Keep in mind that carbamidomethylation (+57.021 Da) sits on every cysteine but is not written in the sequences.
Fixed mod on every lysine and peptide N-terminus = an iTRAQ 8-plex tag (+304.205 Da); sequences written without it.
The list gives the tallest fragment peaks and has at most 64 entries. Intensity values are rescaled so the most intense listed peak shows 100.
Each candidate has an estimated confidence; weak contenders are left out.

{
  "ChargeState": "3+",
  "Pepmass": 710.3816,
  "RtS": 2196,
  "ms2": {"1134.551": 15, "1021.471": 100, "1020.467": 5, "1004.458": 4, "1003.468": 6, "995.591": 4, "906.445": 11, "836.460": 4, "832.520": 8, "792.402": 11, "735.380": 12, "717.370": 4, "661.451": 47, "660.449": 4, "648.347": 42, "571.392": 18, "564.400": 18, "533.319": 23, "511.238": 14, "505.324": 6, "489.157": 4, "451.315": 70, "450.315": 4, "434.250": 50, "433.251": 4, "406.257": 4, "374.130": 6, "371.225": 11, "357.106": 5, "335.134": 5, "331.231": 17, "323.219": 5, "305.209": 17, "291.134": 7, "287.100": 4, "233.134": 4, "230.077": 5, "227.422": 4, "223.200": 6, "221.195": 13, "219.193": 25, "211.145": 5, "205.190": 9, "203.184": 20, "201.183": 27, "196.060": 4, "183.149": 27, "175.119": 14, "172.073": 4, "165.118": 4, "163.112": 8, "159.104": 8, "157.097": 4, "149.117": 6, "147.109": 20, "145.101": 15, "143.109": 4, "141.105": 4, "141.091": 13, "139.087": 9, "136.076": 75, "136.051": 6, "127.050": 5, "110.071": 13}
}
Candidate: EVDSGNDIYGNPIK
Estimated confidence: 99%
Elemental formula: C79[13C]14H149N23[15N]2O31 | Theoretical neutral mass: 2128.1262 Da | Error: -1.5 ppm | Share of listed intensity explained: 64% | Bonds covered: 12 of 13 | Stretches of unproven order: G10-N11
Peak annotations:
451.315,y1
564.400,y2
661.451,y3
331.231,y3^2+
832.520,y5
995.591,y6
434.250,b1
533.319,b2
648.347,b3
735.380,b4
792.402,b5
906.445,b6
1021.471,b7
1134.551,b8
717.370,b4-18
1003.468,b7-18
406.257,a1
505.324,a2
172.073,internal-GN
183.149,internal-PI-28
211.145,internal-PI
230.077,internal-ND
287.100,internal-GND
335.134,internal-YGN
374.130,internal-DSGN
136.076,imm Y
305.209,intact tag

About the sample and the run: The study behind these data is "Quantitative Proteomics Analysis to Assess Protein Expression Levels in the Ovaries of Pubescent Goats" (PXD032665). Organism: Capra hircus. Experimental condition: strain: Anhui white goat; material: ovary; itraq mix: prepubertal and pubertal ovaries. Cleavage enzyme: trypsin. The measurements were made on Q Exactive HF.